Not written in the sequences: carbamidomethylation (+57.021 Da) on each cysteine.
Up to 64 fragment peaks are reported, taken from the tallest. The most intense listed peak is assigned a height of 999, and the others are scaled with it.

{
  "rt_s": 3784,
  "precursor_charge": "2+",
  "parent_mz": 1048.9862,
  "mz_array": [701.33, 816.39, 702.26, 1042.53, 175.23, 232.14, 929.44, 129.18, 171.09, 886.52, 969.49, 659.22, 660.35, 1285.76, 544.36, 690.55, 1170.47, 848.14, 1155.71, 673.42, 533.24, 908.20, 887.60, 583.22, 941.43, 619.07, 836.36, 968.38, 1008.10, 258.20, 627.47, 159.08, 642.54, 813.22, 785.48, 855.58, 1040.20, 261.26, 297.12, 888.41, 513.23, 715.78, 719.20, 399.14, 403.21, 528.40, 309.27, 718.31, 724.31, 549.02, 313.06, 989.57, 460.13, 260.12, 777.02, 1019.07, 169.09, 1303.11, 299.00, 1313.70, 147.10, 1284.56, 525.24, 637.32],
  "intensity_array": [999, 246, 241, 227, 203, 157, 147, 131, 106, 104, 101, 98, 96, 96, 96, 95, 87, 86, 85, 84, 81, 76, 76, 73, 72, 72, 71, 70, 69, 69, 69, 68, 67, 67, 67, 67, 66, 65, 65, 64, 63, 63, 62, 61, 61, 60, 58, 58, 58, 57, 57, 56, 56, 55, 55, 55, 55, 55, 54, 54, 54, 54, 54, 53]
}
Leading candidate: STSSDM[Oxidation]TSEILLDPAQTER
Estimated confidence: fairly high
Backbone bonds with an ion: 8 of 18
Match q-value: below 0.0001
Measured neutral mass: 2095.958 Da
Residues whose order the peaks leave open: S1-S8, P14-A15, Q16-E18
Peak annotations:
701.33  y_6+
816.39  y_7+
702.26  y_6+ 13C
1042.53  y_9+
175.23  y_1+
929.44  y_8+
171.09  b_2-H2O+
1155.71  y_10+
533.24  y_4+
258.20  b_3-H2O+
813.22  b_8+
460.13  b_5-H2O+
1284.56  y_11+

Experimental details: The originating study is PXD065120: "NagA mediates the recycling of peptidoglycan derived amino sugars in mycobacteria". Sample from Mycolicibacterium smegmatis. Sample conditions: material: whole cells; medium: Middlebrook 7H9; time: mid-exponential phase (OD600 0.8); genotype: nagA deletion mutant. Cleaved with trypsin. Instrument used: Orbitrap Fusion. Fragment m/z values are accurate only to about 0.5.